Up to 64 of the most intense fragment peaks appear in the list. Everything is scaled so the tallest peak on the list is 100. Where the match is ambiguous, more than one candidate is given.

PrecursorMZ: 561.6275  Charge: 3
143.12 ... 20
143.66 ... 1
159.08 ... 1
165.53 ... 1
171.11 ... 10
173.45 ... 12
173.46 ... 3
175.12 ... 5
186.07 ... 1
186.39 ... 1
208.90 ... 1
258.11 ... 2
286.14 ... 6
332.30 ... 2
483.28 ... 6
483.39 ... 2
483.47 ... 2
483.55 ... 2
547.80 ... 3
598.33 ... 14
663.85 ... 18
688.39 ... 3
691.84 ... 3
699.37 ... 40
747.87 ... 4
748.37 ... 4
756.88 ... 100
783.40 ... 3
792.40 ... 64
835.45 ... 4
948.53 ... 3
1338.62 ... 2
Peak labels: y1 +R at 175.12, y7++ at 483.28, y8++ +E at 547.80, y9++ +T at 598.33, y10++ +M at 663.85, y11++ +A at 699.37, y12++ +D at 756.88, y13++ +A at 792.40, b2 +VA at 171.11, b3 +D at 286.14, y5-NH3 at 688.39, y6-NH3 at 835.45, y7-NH3 at 948.53, y12-H2O++ at 747.87, y12-NH3++ at 748.37, y13-H2O++ at 783.40, a2 at 143.12, int(ADA) at 258.11
Peptide: VADAMTEIFNIFRR
How sure: secure
Modified residues: none; Molecular formula: C75H119N21O21S; Calculated mass: 1681.8610 Da; Explained intensity: 90%; Backbone bonds with an ion: 8 of 13

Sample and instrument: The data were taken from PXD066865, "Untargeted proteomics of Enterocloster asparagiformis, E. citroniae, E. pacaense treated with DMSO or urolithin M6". Sample details: material: cell lysate; treatment: vehicle (DMSO); time: 4 h. The enzyme used for digestion was trypsin. Source instrument: Orbitrap Fusion.